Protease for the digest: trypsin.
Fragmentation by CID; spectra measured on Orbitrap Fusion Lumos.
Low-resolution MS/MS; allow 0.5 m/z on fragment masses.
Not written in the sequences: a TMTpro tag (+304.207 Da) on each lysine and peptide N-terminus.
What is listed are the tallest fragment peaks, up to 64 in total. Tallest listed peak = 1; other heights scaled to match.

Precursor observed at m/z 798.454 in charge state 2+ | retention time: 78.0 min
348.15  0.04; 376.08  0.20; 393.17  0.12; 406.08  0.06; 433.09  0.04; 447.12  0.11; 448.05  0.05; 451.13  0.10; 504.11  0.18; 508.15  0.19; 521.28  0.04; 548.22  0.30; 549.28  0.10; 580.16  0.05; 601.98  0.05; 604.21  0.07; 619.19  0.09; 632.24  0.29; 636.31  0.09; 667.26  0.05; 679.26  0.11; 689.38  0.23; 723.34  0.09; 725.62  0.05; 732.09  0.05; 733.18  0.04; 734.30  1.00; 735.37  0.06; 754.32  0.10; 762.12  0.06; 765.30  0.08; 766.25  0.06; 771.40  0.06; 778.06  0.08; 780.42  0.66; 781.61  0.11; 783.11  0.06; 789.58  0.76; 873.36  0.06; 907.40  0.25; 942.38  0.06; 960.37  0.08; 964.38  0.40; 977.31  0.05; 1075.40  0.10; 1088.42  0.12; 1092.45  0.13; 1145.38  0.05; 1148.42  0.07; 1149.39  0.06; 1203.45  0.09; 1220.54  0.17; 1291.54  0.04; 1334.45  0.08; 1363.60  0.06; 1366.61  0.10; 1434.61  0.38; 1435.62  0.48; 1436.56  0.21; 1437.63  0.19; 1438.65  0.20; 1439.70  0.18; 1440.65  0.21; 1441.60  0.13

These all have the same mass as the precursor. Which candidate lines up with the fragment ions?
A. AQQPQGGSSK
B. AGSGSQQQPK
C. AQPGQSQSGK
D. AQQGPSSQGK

D, peptide AQQGPSSQGK.

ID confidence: confident
Assigned peaks:
y1 451.13
y2 508.15
y3 636.31
y4 723.34
y6 907.40
y7 964.38
y8 1092.45
y9 1220.54
b1 376.08
b2 504.11
b3 632.24
b4 689.38
b6 873.36
b7 960.37
b8 1088.42
b9 1145.38
y1-H2O 433.09
y3-NH3 619.19
y8-NH3 1075.40
y9-NH3 1203.45
b7-H2O 942.38
a1 348.15
a3 604.21
precursor-H2O++ 789.58